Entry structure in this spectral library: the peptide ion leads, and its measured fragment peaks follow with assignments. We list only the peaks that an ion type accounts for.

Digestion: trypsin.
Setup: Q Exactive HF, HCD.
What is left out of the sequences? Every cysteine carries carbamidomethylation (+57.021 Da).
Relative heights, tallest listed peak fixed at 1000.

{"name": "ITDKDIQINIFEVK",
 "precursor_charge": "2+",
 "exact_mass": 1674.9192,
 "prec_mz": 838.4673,
 "mz_array": [120.081, 129.102, 130.086, 147.113, 187.144, 197.129, 200.140, 215.139, 228.134, 242.150, 244.130, 246.181, 277.119, 312.155, 327.169, 330.167, 345.178, 357.212, 359.157, 375.225, 458.265, 460.205, 469.279, 504.245, 522.293, 555.277, 573.289, 635.378, 686.374, 749.422, 814.433, 862.506, 927.517, 973.529, 990.563, 1041.558, 1103.646, 1154.640, 1218.674, 1461.797],
 "intensity_array": [322, 1000, 245, 442, 260, 66, 73, 169, 134, 79, 284, 426, 132, 79, 61, 296, 94, 159, 111, 142, 65, 138, 63, 80, 314, 134, 382, 94, 164, 278, 179, 253, 120, 138, 353, 191, 269, 99, 382, 94],
 "assignment": ["imm. F", "y1-H2O", "y1-NH3", "y1", "a2", "b2-H2O", "internal IN-CO", "b2", "internal IN", "internal IQ", "internal DK", "y2", "internal FE", "b3-H2O", "internal TDK-H2O", "b3", "internal TDK", "y3-H2O", "internal DKD", "y3", "b4", "internal TDKD", "internal IQIN", "internal NIFE", "y4", "b5-H2O", "b5", "y5", "b6", "y6", "b7", "y7", "b8", "y8-NH3", "y8", "b9", "y9", "b10", "y10", "y12"]}
Probability correct: 99%